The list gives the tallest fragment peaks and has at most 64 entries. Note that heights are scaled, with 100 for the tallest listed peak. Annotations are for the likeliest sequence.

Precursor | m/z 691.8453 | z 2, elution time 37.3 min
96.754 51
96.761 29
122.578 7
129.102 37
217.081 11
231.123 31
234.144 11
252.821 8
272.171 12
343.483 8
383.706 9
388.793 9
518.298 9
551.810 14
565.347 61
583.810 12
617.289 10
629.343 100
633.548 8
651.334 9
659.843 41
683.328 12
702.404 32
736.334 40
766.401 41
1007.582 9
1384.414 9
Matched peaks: 272.171: y2 | 629.343: y5 | 766.401: y6 | 383.706: y6^2 | 583.810: y10^2 | 217.081: b2 | 617.289: b6 | 565.347: y5-CH4SO | 702.404: y6-CH4SO | 551.810: y10-CH4SO^2 | 736.334: b7-H2O | 659.843: precursor-CH4SO^2 | 683.328: precursor-NH3^2
Top candidate: TDASNKHPLM[+15.9949]PR (good, 90%)
Mods: oxidation on M10
Error: -0.9 ppm
Backbone bonds with an ion: 4 of 11

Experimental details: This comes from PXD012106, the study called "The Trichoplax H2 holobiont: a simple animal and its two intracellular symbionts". Organism: Trichoplax sp. H2. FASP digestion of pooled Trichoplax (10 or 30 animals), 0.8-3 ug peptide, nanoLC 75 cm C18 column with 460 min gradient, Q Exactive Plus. The sample: material: whole animals. enzyme=trypsin. The data were collected using HCD fragmentation.